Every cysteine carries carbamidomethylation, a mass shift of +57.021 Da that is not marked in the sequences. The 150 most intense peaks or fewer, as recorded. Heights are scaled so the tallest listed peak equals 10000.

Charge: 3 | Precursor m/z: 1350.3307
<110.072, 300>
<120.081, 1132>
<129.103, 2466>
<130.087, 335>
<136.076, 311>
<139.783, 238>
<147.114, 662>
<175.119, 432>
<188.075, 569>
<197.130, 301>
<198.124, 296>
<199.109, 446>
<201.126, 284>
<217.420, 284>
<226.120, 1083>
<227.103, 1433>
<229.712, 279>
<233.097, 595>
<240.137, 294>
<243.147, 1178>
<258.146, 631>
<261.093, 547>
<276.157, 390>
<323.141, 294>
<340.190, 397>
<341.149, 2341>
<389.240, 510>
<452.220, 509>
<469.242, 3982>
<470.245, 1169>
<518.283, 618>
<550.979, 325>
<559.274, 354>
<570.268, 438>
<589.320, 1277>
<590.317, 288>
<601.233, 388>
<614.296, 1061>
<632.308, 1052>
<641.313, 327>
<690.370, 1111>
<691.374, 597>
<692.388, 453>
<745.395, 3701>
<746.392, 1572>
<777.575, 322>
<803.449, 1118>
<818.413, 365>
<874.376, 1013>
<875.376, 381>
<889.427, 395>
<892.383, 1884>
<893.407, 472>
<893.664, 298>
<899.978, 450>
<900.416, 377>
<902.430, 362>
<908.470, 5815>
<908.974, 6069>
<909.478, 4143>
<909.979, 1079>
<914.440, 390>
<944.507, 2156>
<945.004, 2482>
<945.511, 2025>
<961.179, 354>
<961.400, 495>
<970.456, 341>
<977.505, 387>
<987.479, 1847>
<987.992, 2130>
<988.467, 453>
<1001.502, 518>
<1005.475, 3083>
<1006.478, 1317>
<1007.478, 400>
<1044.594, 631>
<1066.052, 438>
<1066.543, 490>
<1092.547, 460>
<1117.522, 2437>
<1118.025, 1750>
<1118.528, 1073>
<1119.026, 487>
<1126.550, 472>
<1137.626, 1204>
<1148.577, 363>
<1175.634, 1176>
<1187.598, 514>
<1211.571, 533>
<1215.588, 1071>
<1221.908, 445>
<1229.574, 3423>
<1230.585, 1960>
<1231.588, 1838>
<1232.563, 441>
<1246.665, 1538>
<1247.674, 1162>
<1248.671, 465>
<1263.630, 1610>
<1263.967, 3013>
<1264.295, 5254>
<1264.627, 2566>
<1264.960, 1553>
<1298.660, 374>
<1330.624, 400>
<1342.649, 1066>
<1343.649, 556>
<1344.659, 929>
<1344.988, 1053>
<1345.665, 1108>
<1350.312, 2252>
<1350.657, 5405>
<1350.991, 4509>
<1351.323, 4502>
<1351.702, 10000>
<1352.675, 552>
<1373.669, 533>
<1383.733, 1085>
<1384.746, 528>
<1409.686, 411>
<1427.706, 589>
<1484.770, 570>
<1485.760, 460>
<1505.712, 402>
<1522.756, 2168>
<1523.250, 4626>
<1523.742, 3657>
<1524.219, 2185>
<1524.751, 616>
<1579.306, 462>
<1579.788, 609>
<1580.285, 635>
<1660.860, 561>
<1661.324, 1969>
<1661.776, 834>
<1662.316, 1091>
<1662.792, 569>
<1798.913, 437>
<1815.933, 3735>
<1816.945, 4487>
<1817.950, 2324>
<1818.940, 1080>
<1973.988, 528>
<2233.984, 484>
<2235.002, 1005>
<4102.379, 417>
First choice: MEPENKYLPELMAEKDSLDPSFTHAMQLLTAEIEK - 99%
Monoisotopic mass: 4047.9519 Da; Intensity explained: 55%; Bonds covered: 23 of 34; Stretches of unproven order: M1-E2, P3-N5, P9-E10, M12-E14, S17-D19, P20-F22, Q27-L28
Fragment ions: y16²⁺ M+1 908.974 | y16²⁺ 908.470 | y33³⁺ M+2 1264.295 | y27²⁺ M+1 1523.250 | y16 M+1 1816.945 | y16²⁺ M+2 909.478 | PENK internal 469.242 | y16 1815.933 | y27²⁺ M+2 1523.742 | b8 1005.475 | y33³⁺ M+1 1263.967 | y33³⁺ M+3 1264.627 | y1-H2O 129.103 | b19²⁺ 1117.522 | PEN internal 341.149 | y16 M+2 1817.950 | y27²⁺ 1522.756 | b7 892.383 | b8-H2O 987.479 | b19²⁺ M+1 1118.025 | y33³⁺ 1263.630 | y11 1246.665 | EP internal 227.103 | b8 M+1 1006.478 | y5 589.320 | NK internal 243.147 | y10 1175.634 | PENK internal M+1 470.245 | y11 M+1 1247.674 | F immonium 120.081 | y7 803.449 | y6 690.370 | b11 M+1 1345.665 | y12 1383.733 | y16 M+3 1818.940 | y16²⁺ M+3 909.979 | b19²⁺ M+2 1118.528 | PENKY internal 632.308 | b7-H2O 874.376 | b11 1344.659 | y1 147.114 | y2-H2O 258.146 | y9 1044.594 | y4 518.283 | y6 M+1 691.374 | a2 233.097 | y13 1484.770 | y29²⁺ 1660.860 | b2 261.093 | y12 M+1 1384.746 | y21²⁺ 1187.598 | y3 389.240 | b19²⁺ M+3 1119.026 | y11 M+2 1248.671 | y28²⁺ 1579.306 | EP-CO internal 199.109 | PSFTH internal 570.268 | y19²⁺ 1066.052 | y16-NH3 1798.913 | y25²⁺ 1409.686 | b8 M+2 1007.478 | LPE internal 340.190 | y2 276.157 | b5 601.233 | b7-H2O M+1 875.376 | b15²⁺ 902.430 | y1-NH3 130.087 | Y immonium 136.076 | H immonium 110.072

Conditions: Species of origin: Homo sapiens. Conditions of this sample: material: cell line; strain: IOSE397. Digestion of the proteins employed trypsin. Dissociation method: HCD.